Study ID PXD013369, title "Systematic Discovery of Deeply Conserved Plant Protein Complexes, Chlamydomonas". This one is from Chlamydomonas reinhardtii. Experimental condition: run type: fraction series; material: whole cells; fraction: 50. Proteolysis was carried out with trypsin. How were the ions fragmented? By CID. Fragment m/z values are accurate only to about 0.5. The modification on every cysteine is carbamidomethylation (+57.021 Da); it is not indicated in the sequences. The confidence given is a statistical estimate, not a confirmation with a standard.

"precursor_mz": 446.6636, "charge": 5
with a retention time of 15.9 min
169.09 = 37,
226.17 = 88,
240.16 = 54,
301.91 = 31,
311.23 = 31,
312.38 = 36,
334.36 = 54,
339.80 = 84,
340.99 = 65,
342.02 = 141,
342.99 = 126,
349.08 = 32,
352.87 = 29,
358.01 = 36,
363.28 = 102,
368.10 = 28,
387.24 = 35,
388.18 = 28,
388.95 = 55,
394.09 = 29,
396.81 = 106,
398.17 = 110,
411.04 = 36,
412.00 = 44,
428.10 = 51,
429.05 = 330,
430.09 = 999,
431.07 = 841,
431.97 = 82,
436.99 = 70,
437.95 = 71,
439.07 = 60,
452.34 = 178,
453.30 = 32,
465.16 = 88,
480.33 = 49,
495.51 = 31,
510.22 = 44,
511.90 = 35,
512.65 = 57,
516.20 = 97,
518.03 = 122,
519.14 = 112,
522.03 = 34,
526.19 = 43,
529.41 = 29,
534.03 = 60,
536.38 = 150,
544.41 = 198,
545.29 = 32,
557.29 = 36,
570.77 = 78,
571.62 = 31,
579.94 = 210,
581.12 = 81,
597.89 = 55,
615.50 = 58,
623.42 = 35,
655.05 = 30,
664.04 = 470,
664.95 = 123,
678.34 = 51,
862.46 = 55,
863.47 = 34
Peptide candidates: {"PAAAKPAAPQPAAPKPAAPKPGPK": "99%"}
Formula: C103H169N29O26
Precursor error: +1.0 ppm
Matched intensity: 30%
Bonds covered: 12 of 23
Protein match: Uncharacterized protein (CHLRE_06g285401v5, A0A2K3DPX1)
Order taken from the database: P1-A2, K5-A8, P9-Q10, P14-K15, P16-A18, P21-K24
Assigned peaks:
169.09 = 37 (b2),
226.17 = 88 (y2-H2O),
240.16 = 54 (b3),
301.91 = 31 (unassigned),
311.23 = 31 (b4),
312.38 = 36 (unassigned),
334.36 = 54 (unassigned),
339.80 = 84 (b8^2),
340.99 = 65 (unassigned),
342.02 = 141 (unassigned),
342.99 = 126 (unassigned),
349.08 = 32 (unassigned),
352.87 = 29 (unassigned),
358.01 = 36 (unassigned),
363.28 = 102 (unassigned),
368.10 = 28 (unassigned),
387.24 = 35 (unassigned),
388.18 = 28 (unassigned),
388.95 = 55 (unassigned),
394.09 = 29 (unassigned),
396.81 = 106 (unassigned),
398.17 = 110 (y4),
411.04 = 36 (unassigned),
412.00 = 44 (unassigned),
428.10 = 51 (unassigned),
429.05 = 330 (unassigned),
430.09 = 999 (unassigned),
431.07 = 841 (unassigned),
431.97 = 82 (unassigned),
436.99 = 70 (unassigned),
437.95 = 71 (unassigned),
439.07 = 60 (unassigned),
452.34 = 178 (b10^2),
453.30 = 32 (unassigned),
465.16 = 88 (unassigned),
480.33 = 49 (unassigned),
495.51 = 31 (unassigned),
510.22 = 44 (unassigned),
511.90 = 35 (unassigned),
512.65 = 57 (unassigned),
516.20 = 97 (unassigned),
518.03 = 122 (y16^3),
519.14 = 112 (unassigned),
522.03 = 34 (unassigned),
526.19 = 43 (y5),
529.41 = 29 (unassigned),
534.03 = 60 (unassigned),
536.38 = 150 (b6 or b12^2),
544.41 = 198 (y11^2),
545.29 = 32 (unassigned),
557.29 = 36 (unassigned),
570.77 = 78 (unassigned),
571.62 = 31 (unassigned),
579.94 = 210 (y12^2),
581.12 = 81 (unassigned),
597.89 = 55 (unassigned),
615.50 = 58 (y13^2),
623.42 = 35 (y6),
655.05 = 30 (unassigned),
664.04 = 470 (y14^2),
664.95 = 123 (unassigned),
678.34 = 51 (b8),
862.46 = 55 (y9),
863.47 = 34 (y9+i)